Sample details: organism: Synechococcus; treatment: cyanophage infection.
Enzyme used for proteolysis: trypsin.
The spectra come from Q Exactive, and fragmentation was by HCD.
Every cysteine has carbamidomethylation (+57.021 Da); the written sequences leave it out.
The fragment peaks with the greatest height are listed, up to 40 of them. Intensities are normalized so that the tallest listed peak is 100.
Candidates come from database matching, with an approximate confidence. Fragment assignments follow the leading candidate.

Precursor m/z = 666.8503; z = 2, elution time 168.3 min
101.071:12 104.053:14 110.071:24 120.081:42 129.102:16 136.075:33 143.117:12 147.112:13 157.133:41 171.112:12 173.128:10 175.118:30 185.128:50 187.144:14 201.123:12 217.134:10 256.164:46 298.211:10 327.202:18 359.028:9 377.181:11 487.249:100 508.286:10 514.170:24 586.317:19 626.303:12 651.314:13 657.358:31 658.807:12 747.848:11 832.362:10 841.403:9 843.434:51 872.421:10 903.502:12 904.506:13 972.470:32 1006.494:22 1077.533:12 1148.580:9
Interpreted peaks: 147.11 is y1 +K, 487.25 is y5, 586.32 is y6 +V, 657.36 is y7 +A, 843.43 is y8 +W, 1006.49 is y9 +Y, 1077.53 is y10 +A, 185.13 is b2 +AL, 256.16 is b3 +A, 327.20 is b4 +A, 129.10 is y1-H2O, 157.13 is a2, 143.12 is internal AV-CO, 171.11 is internal AV, 136.08 is Y immonium
Top hit: ALAAYWAVPGADK
ID confidence: high, 99%
Alternatives: none
Modifications: none
Calculated monoisotopic mass: 1331.6874 Da
Precursor mass error: -1.0 ppm
Explained intensity: 56%
Backbone bonds with an ion: 8 of 12